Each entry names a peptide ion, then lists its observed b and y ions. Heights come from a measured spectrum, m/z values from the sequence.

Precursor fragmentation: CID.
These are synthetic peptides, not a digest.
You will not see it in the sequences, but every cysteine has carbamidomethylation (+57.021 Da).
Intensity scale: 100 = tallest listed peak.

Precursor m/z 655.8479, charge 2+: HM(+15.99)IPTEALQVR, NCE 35
[274.1874]=1 y2
[285.1016]=15 b2
[293.6872]=1 y5(2+)
[358.2085]=2 y6(2+)
[363.1680]=1 b6(2+)
[398.1856]=14 b3
[402.2459]=2 y3
[455.2286]=1 b8(2+)
[457.2587]=5 y8(2+)
[495.2384]=1 b4
[513.8007]=1 y9(2+)
[515.3300]=2 y4
[519.2579]=1 b9(2+)
[568.7921]=1 b10(2+)
[586.3671]=7 y5
[587.3184]=5 y10(2+)
[596.2861]=1 b5
[715.4097]=2 y6
[725.3287]=3 b6
[796.3658]=2 b7
[816.4574]=2 y7
[909.4499]=2 b8
[913.5101]=100 y8
[1026.5942]=40 y9
[1037.5084]=1 b9
[1136.5769]=2 b10
[1173.6296]=8 y10

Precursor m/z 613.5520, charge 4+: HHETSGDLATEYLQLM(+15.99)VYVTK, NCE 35
[174.1181]=1 y3(2+)
[217.0945]=4 b6(3+)
[248.1605]=21 y2
[253.1113]=1 b4(2+)
[255.4368]=1 b7(3+)
[275.1251]=3 b2
[293.1315]=1 b8(3+)
[296.6273]=2 b5(2+)
[305.1840]=1 y5(2+)
[325.1381]=5 b6(2+)
[347.2289]=35 y3
[350.4931]=1 b10(3+)
[378.7017]=6 y6(2+)
[382.6516]=16 b7(2+)
[393.5073]=1 b11(3+)
[404.1677]=1 b3
[435.2437]=23 y7(2+)
[439.1936]=38 b8(2+)
[447.8617]=10 b12(3+)
[474.7121]=40 b9(2+)
[485.5564]=40 b13(3+)
[499.2730]=21 y8(2+)
[505.2154]=3 b4
[510.2922]=48 y4
[525.2360]=16 b10(2+)
[528.2426]=12 b14(3+)
[555.8150]=34 y9(2+)
[565.9373]=28 b15(3+)
[589.7573]=63 b11(2+)
[592.2474]=13 b5
[609.3607]=1 y5
[637.3467]=16 y10(2+)
[647.9719]=23 b17(3+)
[649.2689]=3 b6
[671.2889]=100 b12(2+)
[701.8680]=3 y11(2+)
[702.3264]=40 b18(3+)
[735.3491]=72 b19(3+)
[752.3918]=25 y12(2+)
[756.3961]=49 y6
[764.2958]=20 b7
[769.0317]=24 b20(3+)
[772.0472]=4 y20(3+)
[787.9103]=27 y13(2+)
[791.8602]=68 b14(2+)
[844.4524]=6 y14(2+)
[848.4023]=13 b15(2+)
[869.4801]=52 y7
[877.3799]=6 b8
[901.9659]=1 y15(2+)
[921.9200]=43 b16(2+)
[930.4766]=2 y16(2+)
[948.4170]=8 b9
[971.4542]=55 b17(2+)
[973.9926]=1 y17(2+)
[997.5387]=31 y8
[1049.4647]=1 b10
[1052.9858]=30 b18(2+)
[1089.0377]=1 y19(2+)
[1102.5200]=9 b19(2+)
[1110.6228]=2 y9
[1157.5673]=1 y20(2+)
[1178.5072]=3 b11
[1273.6860]=1 y10
[1341.5706]=1 b12
[1402.7286]=1 y11
[1503.7764]=1 y12

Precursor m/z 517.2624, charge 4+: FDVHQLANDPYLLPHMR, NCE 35
[175.1190]=2 y1
[218.4566]=1 y5(3+)
[222.1128]=3 y3(2+)
[250.1186]=1 b4(2+)
[256.1513]=1 y6(3+)
[263.1026]=12 b2
[270.6392]=19 y4(2+)
[306.1594]=4 y2
[310.5057]=1 y7(3+)
[314.1479]=3 b5(2+)
[327.1812]=8 y5(2+)
[342.8566]=51 y8(3+)
[362.1711]=3 b3
[370.6899]=4 b6(2+)
[381.1989]=10 y9(3+)
[383.7233]=12 y6(2+)
[406.2085]=15 b7(2+)
[419.2133]=11 y10(3+)
[442.8923]=8 y11(3+)
[443.2184]=8 y3
[463.2299]=10 b8(2+)
[465.2549]=10 y7(2+)
[480.5870]=3 y12(3+)
[499.2299]=9 b4
[520.7434]=1 b9(2+)
[523.2732]=1 y13(3+)
[540.2711]=100 y4
[568.9595]=15 y14(3+)
[569.2698]=15 b10(2+)
[571.2948]=30 y9(2+)
[587.6300]=1 b15(3+)
[601.9823]=73 y15(3+)
[627.2885]=5 b5
[628.3162]=86 y10(2+)
[631.3102]=1 b16(3+)
[640.3246]=31 y16(3+)
[650.8015]=13 b11(2+)
[653.3552]=30 y5
[663.8348]=37 y11(2+)
[707.3435]=29 b12(2+)
[720.3768]=5 y12(2+)
[740.3726]=12 b6
[763.8856]=4 b13(2+)
[766.4393]=33 y6
[784.4061]=2 y13(2+)
[811.4097]=16 b7
[812.4119]=9 b14(2+)
[925.4526]=3 b8
[929.5026]=3 y7
[1026.5553]=3 y8
[1040.4796]=8 b9
[1137.5323]=1 b10
[1141.5823]=1 y9
[1300.5957]=1 b11
[1413.6797]=1 b12

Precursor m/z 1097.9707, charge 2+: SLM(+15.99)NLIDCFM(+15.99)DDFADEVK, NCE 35
[348.1588]=1 b3
[375.2238]=6 y3
[462.2017]=2 b4
[490.2508]=8 y4
[543.2264]=1 y9(2+)
[561.2878]=9 y5
[575.2858]=18 b5
[616.7606]=1 y10(2+)
[688.3698]=15 b6
[696.7759]=1 y11(2+)
[708.3563]=11 y6
[754.2894]=1 y12(2+)
[803.3968]=7 b7
[810.8315]=1 y13(2+)
[823.3832]=11 y7
[867.3735]=1 y14(2+)
[924.3950]=2 y15(2+)
[938.4102]=19 y8
[963.4274]=7 b8
[997.9127]=7 y16(2+)
[1054.4547]=3 y17(2+)
[1085.4456]=15 y9
[1110.4958]=2 b9
[1232.5140]=22 y10
[1257.5312]=5 b10
[1372.5582]=4 b11
[1392.5447]=32 y11
[1487.5851]=5 b12
[1507.5715]=100 y12
[1620.6556]=37 y13
[1634.6536]=4 b13
[1705.6907]=4 b14
[1733.7397]=5 y14
[1820.7175]=3 b15
[1847.7826]=6 y15
[1949.7601]=3 b16
[1994.8180]=1 y16

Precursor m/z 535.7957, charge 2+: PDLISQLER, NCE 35
[175.1190]=3 y1
[213.0870]=23 b2
[304.1616]=6 y2
[316.6718]=1 y5(2+)
[326.1711]=41 b3
[373.2138]=1 y6(2+)
[417.2456]=7 y3
[429.7558]=1 y7(2+)
[439.2551]=23 b4
[487.2693]=1 y8(2+)
[526.2871]=3 b5
[545.3042]=9 y4
[632.3362]=100 y5
[654.3457]=3 b6
[745.4203]=39 y6
[767.4298]=4 b7
[858.5043]=32 y7
[896.4724]=5 b8
[973.5313]=10 y8